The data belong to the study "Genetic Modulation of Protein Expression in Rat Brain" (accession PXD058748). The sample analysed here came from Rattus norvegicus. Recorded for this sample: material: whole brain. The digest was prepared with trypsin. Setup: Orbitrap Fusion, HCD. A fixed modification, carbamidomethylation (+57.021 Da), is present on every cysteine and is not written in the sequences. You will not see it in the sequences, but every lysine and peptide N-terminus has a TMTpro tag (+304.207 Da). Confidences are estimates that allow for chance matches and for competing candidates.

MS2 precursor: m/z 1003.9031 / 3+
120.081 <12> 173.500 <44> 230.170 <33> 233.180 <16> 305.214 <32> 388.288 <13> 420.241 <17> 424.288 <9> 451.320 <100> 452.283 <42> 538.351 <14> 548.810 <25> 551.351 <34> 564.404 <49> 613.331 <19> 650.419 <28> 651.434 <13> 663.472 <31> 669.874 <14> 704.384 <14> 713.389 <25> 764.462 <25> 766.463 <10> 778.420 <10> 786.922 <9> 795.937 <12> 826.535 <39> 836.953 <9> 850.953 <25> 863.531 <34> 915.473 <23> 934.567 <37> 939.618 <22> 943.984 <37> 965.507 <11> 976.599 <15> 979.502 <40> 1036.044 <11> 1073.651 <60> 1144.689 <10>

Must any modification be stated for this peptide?
No reportable modification.

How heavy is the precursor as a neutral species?
A neutral mass of 3008.687 Da follows from (m/z − 1.00728) × 3.

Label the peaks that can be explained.
  451.320 y1
  564.404 y2
  663.472 y3
  826.535 y4
  939.618 y5
  420.241 b1
  548.810 b4(2+)
  613.331 b5(2+)
  669.874 b6(2+)
  713.389 b7(2+)
  786.922 b8(2+)
  850.953 b9(2+)
  915.473 b10(2+)
  943.984 b11(2+)
  979.502 b12(2+)
  1036.044 b13(2+)
  704.384 b7-18(2+)
  120.081 imm(F)
  305.214 intact tag

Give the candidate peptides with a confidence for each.
DKEDELSFQEGAIIYVIK (prob. 0.99)

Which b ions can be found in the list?
b1, b4, b5, b6, b7, b8, b9, b10, b11, b12 and b13.

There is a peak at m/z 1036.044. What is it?
m/z 1036.044 is b13(2+): the first 13 residues (DKEDELSFQEGAI), charge 2+.